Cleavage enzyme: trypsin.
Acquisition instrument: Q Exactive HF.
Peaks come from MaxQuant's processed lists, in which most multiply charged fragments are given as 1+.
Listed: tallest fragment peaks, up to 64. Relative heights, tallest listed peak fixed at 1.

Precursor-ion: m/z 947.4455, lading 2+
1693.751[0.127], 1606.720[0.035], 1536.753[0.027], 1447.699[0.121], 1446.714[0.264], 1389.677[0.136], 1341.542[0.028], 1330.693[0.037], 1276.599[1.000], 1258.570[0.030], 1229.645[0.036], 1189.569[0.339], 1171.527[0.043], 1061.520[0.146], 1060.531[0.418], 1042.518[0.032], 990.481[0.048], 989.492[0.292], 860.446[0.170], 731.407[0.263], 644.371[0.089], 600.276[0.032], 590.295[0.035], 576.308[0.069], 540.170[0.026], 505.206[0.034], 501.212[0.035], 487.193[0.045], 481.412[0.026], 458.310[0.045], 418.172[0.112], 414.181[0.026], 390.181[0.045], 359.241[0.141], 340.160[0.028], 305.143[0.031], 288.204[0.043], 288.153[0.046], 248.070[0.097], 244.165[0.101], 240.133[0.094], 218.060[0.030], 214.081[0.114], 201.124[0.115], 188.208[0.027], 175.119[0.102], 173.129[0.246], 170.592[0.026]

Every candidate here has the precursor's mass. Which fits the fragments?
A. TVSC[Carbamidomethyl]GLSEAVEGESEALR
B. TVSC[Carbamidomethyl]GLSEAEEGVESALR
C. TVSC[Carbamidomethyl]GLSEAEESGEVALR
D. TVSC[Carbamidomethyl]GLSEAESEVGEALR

TVSC[Carbamidomethyl]GLSEAEESGEVALR, choice C. Matched b and y fragment ions: 14 for A, 16 for B, 18 for C and 16 for D.

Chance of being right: 0.99
Fragment assignments: [(1276.599, "y12"), (1060.531, "y10"), (1189.569, "y11"), (989.492, "y9"), (1446.714, "y14"), (731.407, "y7"), (173.129, "a2"), (860.446, "y8"), (359.241, "y3"), (1389.677, "y13"), (1693.751, "y16"), (201.124, "b2"), (175.119, "y1"), (248.070, "internal-SC[Carbamidomethyl]"), (644.371, "y6"), (288.153, "b3"), (487.193, "b5-H2O"), (458.310, "y4"), (288.204, "y2"), (1606.720, "b16"), (505.206, "b5"), (1042.518, "y10-H2O"), (600.276, "b6-H2O"), (1258.570, "y12-H2O"), (218.060, "internal-C[Carbamidomethyl]G")]